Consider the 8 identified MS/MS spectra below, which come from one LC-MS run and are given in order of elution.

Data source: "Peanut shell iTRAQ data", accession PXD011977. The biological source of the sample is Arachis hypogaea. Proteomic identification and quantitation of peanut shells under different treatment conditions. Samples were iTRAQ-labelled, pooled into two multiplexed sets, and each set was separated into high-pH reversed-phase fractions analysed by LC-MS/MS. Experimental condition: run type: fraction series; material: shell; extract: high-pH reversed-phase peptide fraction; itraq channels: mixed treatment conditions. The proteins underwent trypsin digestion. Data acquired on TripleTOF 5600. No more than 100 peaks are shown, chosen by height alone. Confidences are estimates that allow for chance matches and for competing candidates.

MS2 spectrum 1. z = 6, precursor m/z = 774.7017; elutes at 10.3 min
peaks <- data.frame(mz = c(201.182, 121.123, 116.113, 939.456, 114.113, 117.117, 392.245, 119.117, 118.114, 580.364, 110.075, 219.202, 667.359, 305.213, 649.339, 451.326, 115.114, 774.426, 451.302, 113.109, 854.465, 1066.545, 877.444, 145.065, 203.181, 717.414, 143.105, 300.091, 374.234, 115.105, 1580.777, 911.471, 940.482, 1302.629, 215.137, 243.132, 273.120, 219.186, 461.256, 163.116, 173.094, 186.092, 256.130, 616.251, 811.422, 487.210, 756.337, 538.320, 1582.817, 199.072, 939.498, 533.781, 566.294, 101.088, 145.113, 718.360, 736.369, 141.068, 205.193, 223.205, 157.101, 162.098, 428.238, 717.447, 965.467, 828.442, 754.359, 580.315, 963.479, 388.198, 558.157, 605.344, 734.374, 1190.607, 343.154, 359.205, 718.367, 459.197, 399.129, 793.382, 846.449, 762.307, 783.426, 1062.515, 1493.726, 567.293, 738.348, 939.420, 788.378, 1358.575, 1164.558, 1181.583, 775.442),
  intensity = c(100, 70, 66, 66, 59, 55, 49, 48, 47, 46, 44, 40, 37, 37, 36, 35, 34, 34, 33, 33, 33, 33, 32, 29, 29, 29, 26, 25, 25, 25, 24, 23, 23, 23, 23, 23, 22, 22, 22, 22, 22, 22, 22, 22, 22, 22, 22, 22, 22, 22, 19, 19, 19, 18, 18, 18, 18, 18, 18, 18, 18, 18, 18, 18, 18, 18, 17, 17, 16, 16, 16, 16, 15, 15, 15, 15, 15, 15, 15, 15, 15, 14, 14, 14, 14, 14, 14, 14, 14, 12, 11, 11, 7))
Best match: (+304.21)-SSSTSGQLEGNDSSGEGK(+304.21)DEGTATATSALENPDHHEK(+304.21)
Confidence: 90%
Precursor mass error: -13.0 ppm; Explained intensity: 45%; Organism: Arachis hypogaea
Fragment matches: 113.109: reporter, 114.113: reporter, 115.105: reporter, 115.114: reporter, 116.113: reporter, 117.117: reporter, 118.114: reporter, 119.117: reporter, 121.123: reporter, 273.120: SGQ internal, 305.213: intact tag, 392.245: b1, 451.326: y1, 461.256: b2-H2O, 533.781: y6^2, 538.320: a3, 580.364: y2, 649.339: b4-H2O, 667.359: b4, 717.414: y3, 736.369: b5-H2O, 793.382: b6-H2O, 811.422: b6, 854.465: y4, 911.471: a7, 939.456: b7, 939.498: y21^3, 1066.545: y6, 1164.558: b9-NH3, 1181.583: b9, 1580.777: y11

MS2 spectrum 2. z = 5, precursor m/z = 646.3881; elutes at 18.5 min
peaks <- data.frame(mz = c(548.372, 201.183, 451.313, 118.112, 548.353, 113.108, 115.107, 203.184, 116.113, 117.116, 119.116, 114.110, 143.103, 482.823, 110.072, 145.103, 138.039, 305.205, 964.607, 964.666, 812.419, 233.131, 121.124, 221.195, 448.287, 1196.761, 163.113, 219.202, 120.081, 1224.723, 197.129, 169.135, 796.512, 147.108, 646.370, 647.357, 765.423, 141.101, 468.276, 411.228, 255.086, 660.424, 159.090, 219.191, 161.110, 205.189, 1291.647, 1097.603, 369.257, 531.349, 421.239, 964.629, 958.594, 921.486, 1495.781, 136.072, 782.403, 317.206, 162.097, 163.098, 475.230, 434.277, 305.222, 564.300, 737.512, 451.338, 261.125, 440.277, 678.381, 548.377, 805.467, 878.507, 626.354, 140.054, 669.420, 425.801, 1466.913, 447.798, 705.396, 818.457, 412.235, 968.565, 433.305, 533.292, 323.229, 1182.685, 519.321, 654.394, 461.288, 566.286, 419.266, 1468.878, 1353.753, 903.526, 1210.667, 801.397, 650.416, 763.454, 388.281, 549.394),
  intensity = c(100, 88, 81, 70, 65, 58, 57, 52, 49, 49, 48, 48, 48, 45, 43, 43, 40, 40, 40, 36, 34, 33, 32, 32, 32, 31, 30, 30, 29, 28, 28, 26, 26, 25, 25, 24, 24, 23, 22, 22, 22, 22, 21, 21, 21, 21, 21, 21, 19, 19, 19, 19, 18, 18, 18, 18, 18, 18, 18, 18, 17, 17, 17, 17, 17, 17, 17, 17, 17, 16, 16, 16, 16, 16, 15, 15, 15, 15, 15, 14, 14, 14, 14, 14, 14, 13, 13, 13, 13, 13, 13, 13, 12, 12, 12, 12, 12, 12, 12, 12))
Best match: (+304.21)-K(+304.21)LNPYLESGQVK(+304.21)PVVDPK(+304.21)
Confidence: 99%
Precursor mass error: -10.0 ppm; Explained intensity: 30%
Fragment matches: 113.108: reporter, 114.110: reporter, 115.107: reporter, 116.113: reporter, 117.116: reporter, 118.112: reporter, 119.116: reporter, 369.257: b1^2, 425.801: b2^2, 433.305: y1-H2O, 451.313: y1, 482.823: b3^2, 531.349: b4^2, 548.372: y2, 660.424: b6-H2O^2, 669.420: b6^2, 737.512: b1, 958.594: y6, 964.629: b3, 1224.723: b14-H2O^2

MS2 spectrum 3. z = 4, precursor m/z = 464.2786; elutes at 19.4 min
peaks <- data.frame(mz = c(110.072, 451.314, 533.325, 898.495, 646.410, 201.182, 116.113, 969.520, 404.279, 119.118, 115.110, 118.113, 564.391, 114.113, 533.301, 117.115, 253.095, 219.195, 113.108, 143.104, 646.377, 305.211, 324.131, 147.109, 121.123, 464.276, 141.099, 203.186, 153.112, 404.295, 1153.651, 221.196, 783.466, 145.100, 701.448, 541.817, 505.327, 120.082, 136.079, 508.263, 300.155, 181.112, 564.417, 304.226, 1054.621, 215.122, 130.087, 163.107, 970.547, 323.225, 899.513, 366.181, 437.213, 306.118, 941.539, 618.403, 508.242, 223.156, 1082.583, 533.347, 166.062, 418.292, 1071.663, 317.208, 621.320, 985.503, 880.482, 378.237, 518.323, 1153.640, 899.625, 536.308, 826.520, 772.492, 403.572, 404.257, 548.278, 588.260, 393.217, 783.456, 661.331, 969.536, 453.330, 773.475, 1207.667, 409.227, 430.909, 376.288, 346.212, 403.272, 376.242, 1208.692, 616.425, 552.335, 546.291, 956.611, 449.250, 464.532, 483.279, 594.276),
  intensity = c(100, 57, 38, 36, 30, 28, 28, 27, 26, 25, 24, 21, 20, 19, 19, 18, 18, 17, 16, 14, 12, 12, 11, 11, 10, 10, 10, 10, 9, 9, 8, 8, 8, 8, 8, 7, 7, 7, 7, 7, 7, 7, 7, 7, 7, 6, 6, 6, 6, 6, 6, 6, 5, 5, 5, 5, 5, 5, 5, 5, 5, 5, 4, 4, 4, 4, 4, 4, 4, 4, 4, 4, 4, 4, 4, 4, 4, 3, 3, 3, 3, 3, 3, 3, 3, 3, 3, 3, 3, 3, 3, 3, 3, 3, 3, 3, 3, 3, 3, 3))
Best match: (+304.21)-VELHDAIAHLK(+304.21)
Confidence: 99%
Precursor mass error: -7.1 ppm; Explained intensity: 59%
Fragment matches: 110.072: immonium H, 113.108: reporter, 114.113: reporter, 115.110: reporter, 116.113: reporter, 117.115: reporter, 118.113: reporter, 119.118: reporter, 253.095: HD internal, 300.155: DAI internal, 305.211: intact tag, 324.131: HDA internal, 376.288: a1, 378.237: y4-NH3^2, 403.572: y8^3, 404.279: b1, 430.909: b9^3, 437.213: LHDA internal, 451.314: y1, 505.327: a2, 533.325: b2, 541.817: b7^2, 564.391: y2, 618.403: a3, 646.410: b3, 701.448: y3, 772.492: y4, 783.466: b4, 880.482: b5-H2O, 898.495: b5, 941.539: a6, 956.611: y6, 969.536: b6, 1054.621: y7-NH3, 1071.663: y7, 1153.651: b8, 1208.692: y8

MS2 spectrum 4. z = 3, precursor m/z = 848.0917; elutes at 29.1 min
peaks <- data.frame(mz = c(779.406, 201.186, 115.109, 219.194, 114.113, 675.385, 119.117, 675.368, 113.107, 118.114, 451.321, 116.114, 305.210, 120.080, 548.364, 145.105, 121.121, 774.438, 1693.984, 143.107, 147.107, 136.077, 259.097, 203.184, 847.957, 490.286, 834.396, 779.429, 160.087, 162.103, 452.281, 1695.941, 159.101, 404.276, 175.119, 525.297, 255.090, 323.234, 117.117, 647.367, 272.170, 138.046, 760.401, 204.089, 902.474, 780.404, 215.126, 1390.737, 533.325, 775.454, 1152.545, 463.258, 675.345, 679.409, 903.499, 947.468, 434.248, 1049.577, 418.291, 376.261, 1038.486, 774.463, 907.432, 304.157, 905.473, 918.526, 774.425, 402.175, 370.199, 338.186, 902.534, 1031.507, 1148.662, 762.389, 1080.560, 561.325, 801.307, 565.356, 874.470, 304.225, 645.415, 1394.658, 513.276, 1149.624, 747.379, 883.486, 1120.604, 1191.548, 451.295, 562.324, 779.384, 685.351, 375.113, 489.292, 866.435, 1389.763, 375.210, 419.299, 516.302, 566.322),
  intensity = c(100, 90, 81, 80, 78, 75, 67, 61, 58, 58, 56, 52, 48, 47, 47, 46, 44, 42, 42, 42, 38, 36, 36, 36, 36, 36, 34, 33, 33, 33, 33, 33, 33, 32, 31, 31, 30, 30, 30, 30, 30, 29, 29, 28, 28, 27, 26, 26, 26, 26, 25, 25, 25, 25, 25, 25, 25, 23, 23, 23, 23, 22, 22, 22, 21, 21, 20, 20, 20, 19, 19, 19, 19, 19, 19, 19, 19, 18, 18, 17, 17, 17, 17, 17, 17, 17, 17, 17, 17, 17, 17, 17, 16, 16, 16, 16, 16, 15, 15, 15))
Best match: (+304.21)-AGGANVQFVIENSGDPTTGTFR
Confidence: 99%
Precursor mass error: -9.2 ppm; Explained intensity: 32%; Organism: Arachis hypogaea
Fragment matches: 113.107: reporter, 114.113: reporter, 115.109: reporter, 116.114: reporter, 117.117: reporter, 118.114: reporter, 119.117: reporter, 121.121: reporter, 175.119: y1, 305.210: intact tag, 490.286: b3, 561.325: b4, 675.368: b5, 747.379: y14^2, 762.389: y7-NH3, 774.438: b6, 779.406: y7, 780.404: y7 M+1, 1038.486: y10, 1049.577: b8, 1152.545: y11, 1390.737: b11, 1394.658: y13

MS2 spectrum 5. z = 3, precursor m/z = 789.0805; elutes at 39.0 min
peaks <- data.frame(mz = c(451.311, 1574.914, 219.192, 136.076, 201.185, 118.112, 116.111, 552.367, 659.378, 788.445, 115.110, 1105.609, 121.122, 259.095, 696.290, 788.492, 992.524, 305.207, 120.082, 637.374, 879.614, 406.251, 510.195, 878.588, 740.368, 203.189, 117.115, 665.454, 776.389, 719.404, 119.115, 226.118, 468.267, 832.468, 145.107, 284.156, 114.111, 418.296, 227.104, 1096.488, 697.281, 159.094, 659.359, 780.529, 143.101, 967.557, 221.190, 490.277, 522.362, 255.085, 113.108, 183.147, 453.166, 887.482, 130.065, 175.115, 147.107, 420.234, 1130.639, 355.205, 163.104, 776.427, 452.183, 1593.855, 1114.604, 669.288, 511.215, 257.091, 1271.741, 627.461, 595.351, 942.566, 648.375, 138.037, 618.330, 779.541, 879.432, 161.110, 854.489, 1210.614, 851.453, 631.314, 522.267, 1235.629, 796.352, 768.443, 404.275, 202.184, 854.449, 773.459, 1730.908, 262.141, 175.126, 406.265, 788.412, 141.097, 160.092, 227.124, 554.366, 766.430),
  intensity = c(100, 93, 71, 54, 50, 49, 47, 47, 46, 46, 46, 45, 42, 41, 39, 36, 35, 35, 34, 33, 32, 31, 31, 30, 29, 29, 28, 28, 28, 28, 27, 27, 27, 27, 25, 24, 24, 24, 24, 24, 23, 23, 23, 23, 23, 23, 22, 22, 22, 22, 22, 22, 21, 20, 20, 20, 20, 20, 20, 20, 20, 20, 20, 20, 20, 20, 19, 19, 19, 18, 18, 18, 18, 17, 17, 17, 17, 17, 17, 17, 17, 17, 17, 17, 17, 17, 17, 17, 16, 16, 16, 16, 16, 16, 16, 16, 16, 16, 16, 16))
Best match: (+304.21)-IC(+57.02)YILYPGDESIEGK(+304.21)
Confidence: 90%
Precursor mass error: -12.7 ppm; Explained intensity: 22%
Fragment matches: 113.108: reporter, 114.111: reporter, 115.110: reporter, 116.111: reporter, 117.115: reporter, 118.112: reporter, 119.115: reporter, 121.122: reporter, 136.076: immonium Y, 418.296: b1, 451.311: y1, 618.330: y9^2, 637.374: y3, 854.489: b4, 967.557: b5, 1130.639: b6, 1235.629: y9

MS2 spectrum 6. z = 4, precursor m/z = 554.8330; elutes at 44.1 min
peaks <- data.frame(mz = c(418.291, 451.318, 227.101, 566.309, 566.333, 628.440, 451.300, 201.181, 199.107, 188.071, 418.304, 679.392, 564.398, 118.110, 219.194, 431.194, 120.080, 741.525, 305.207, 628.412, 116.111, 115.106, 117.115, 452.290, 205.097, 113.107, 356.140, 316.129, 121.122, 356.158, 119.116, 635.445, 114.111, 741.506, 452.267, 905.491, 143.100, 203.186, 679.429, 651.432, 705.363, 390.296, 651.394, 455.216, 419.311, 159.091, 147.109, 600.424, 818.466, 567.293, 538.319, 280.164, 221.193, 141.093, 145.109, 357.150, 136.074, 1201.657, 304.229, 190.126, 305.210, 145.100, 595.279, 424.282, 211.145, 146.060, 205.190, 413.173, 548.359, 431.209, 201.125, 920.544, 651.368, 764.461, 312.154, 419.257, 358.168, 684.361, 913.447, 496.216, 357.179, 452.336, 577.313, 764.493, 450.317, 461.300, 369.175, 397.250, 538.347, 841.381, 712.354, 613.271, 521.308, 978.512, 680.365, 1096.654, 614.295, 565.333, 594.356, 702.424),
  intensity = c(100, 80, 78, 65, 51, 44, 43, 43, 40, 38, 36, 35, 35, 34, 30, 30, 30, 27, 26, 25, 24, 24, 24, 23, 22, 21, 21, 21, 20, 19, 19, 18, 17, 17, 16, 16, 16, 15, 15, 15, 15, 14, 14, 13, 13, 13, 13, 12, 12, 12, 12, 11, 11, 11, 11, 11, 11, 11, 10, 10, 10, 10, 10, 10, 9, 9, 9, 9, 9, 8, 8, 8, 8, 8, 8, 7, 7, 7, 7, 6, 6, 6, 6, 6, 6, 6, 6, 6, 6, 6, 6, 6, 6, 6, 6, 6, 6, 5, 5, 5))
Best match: (+304.21)-LPLLPEEVTGVEALK(+304.21)
Confidence: 99%
Precursor mass error: -11.7 ppm; Explained intensity: 30%
Fragment matches: 113.107: reporter, 114.111: reporter, 115.106: reporter, 116.111: reporter, 117.115: reporter, 118.110: reporter, 119.116: reporter, 121.122: reporter, 357.179: GVEA internal, 390.296: a1, 418.291: b1, 451.318: y1, 455.216: PEEV internal, 564.398: y2, 628.440: b3, 635.445: y3, 741.525: b4, 764.493: y4, 1096.654: b7

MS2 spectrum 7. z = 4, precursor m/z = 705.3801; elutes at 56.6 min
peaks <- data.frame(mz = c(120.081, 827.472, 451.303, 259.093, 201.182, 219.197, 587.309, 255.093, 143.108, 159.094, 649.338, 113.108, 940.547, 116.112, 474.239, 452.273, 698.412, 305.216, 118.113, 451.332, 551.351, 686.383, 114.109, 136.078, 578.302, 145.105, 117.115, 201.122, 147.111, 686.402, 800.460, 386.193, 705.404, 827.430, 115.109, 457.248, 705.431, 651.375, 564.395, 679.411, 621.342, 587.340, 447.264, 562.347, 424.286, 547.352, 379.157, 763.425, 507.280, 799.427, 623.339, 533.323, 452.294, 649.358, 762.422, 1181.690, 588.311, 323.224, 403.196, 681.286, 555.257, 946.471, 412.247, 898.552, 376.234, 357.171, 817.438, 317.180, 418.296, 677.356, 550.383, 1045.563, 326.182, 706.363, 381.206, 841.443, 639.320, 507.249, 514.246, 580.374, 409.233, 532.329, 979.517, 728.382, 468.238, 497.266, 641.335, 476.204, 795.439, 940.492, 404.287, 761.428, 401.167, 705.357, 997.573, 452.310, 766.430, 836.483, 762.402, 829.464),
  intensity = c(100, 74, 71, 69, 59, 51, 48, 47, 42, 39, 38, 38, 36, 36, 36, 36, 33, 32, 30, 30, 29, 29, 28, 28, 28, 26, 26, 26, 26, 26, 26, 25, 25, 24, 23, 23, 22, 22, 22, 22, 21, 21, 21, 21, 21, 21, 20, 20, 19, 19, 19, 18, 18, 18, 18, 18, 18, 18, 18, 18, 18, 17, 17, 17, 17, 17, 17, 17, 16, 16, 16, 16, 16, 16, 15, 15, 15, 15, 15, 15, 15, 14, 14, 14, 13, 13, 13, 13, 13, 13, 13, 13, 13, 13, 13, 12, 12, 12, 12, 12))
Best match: (+304.21)-FVFEIPDNLGNSPVSVIVLANNR
Confidence: 90%
Precursor mass error: -14.8 ppm; Explained intensity: 22%
Fragment matches: 113.108: reporter, 114.109: reporter, 115.109: reporter, 116.112: reporter, 117.115: reporter, 118.113: reporter, 305.216: intact tag, 424.286: a1, 452.273: b1, 474.239: y4, 551.351: b2, 686.402: y6, 698.412: b3, 827.472: b4, 898.552: y8, 940.547: b5, 1181.690: y11

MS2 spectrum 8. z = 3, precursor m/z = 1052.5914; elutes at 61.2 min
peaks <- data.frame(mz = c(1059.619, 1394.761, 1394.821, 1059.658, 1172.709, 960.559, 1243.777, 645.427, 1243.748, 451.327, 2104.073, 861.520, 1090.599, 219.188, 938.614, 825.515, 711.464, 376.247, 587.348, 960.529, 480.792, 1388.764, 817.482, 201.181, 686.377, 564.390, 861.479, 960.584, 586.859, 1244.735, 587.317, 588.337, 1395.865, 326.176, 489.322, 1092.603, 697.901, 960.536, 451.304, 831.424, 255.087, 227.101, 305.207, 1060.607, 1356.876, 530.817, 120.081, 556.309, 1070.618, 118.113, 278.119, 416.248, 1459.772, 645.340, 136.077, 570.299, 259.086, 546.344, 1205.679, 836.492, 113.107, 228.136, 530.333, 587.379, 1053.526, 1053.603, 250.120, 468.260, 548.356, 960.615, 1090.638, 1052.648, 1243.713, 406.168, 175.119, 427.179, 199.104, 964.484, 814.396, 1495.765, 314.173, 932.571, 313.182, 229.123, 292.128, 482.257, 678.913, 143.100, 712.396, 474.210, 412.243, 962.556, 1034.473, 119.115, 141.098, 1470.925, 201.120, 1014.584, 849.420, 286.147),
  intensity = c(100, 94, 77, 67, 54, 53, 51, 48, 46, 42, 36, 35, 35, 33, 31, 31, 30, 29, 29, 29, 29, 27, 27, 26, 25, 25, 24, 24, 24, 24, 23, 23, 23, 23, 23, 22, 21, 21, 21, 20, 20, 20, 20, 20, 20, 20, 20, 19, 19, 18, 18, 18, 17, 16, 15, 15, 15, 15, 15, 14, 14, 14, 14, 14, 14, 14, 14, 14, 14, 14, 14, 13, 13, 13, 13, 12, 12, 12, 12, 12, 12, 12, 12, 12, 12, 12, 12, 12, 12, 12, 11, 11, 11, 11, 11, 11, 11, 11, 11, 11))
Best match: (+304.21)-AIGVSEVVLAINYQPEVMLNFLK(+304.21)
Confidence: 90%
Precursor mass error: -12.7 ppm; Explained intensity: 24%; Organism: Arachis hypogaea
Fragment matches: 113.107: reporter, 118.113: reporter, 119.115: reporter, 136.077: immonium Y, 376.247: b1, 406.168: NYQ internal, 546.344: b3, 564.390: y2, 645.427: b4, 697.901: y9^2, 711.464: y3, 825.515: y4, 932.571: a7, 960.559: b7, 1059.619: b8, 1172.709: b9, 1243.748: b10